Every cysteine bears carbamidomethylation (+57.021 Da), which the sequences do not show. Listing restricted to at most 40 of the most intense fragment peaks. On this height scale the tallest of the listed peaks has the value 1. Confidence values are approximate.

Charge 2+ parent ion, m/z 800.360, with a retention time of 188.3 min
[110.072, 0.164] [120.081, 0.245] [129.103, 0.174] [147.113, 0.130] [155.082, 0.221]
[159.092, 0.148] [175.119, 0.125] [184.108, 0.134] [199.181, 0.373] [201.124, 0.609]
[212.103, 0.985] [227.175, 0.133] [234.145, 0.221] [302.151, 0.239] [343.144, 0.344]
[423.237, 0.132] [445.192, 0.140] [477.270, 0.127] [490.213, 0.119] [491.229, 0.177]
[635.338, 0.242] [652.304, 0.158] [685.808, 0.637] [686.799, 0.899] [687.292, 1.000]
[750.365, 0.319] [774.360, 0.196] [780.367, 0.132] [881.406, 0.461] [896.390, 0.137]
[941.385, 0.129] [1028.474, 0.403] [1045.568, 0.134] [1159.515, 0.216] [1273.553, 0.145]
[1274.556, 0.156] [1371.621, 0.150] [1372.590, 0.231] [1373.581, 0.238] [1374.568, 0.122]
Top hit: DIPNMFMDSAGSVSK at M+1, probability 0.85; or DIPN[+0.9840]MFMDSAGSVSK, probability 0.05
The extra dalton could be deamidation or an isotope peak.
Chemical formula: C67H107N17O24S2
Calculated mass: 1597.7116 Da
Matched intensity: 41%
From protein: Erlin-2 (ERLIN2, O94905)
Protein's organism: Homo sapiens
Neutral mass: 1598.705 Da (M+1 peak)
Residues the ladder does not order: D1-I2, S9-A10, G11-V13
Fragment assignments (first sequence): Imm-F 120.081 | y1-H2O+ 129.103 | y1+ 147.113 | a2+ 201.124 | y2+ 234.145 | internal PNM 343.144 | y5+ 477.270 | internal PNMF 490.213 | y7+ 635.338 | y13++ 685.808 | y8+ 750.365 | y9+ 881.406 | y10+ 1028.474 | y11+ 1159.515 | y12+ 1273.553 | y12+ iso1 1274.556

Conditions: Species: Homo sapiens. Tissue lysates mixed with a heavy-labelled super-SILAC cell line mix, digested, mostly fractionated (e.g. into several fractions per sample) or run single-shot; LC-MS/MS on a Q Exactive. Recorded for this sample: strain: HMEC; material: cell line. The sample was digested using trypsin. Dissociation method: HCD.